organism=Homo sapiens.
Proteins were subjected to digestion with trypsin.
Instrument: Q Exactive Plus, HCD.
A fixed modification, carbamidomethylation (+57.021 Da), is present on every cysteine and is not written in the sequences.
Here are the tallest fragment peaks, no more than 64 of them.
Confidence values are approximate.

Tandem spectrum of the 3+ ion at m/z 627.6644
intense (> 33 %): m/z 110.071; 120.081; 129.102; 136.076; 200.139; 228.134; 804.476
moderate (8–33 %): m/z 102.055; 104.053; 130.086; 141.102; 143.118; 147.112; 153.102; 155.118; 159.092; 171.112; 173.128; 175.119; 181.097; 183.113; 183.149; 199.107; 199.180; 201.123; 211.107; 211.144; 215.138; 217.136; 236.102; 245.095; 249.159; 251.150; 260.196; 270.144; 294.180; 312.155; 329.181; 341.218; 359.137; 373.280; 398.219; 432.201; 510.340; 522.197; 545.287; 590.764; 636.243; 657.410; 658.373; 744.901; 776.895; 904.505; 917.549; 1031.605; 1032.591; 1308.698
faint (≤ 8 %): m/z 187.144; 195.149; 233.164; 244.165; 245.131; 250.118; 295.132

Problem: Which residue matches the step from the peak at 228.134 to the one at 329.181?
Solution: Between the peaks lies a gap of 101.047, matching threonine (T), for which the residue mass is 101.048.

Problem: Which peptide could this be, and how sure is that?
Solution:
1. NLTPM(+15.99)NYNIFFHLLK, confident

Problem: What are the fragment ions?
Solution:
147.11  y1
260.20  y2
373.28  y3
187.14  y3²⁺
510.34  y4
657.41  y5
804.48  y6
917.55  y7
1031.61  y8
1308.70  y10
776.90  y12²⁺
228.13  b2
329.18  b3
129.10  y1-H2O
130.09  y1-NH3
744.90  y12-CH4SO²⁺
211.11  b2-NH3
312.16  b3-NH3
200.14  a2
171.11  internal TP-CO
181.10  internal TP-H2O
199.11  internal TP
215.14  internal LT
245.10  internal PM(+15.99)
251.15  internal HL
359.14  internal PM(+15.99)N
398.22  internal FHL
432.20  internal FFH
522.20  internal PM(+15.99)NY
545.29  internal IFFH
636.24  internal PM(+15.99)NYN
104.05  immonium M
110.07  immonium H
120.08  immonium F
136.08  immonium Y

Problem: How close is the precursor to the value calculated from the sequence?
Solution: By calculation the m/z is 627.6624, which means an error of +3.1 ppm.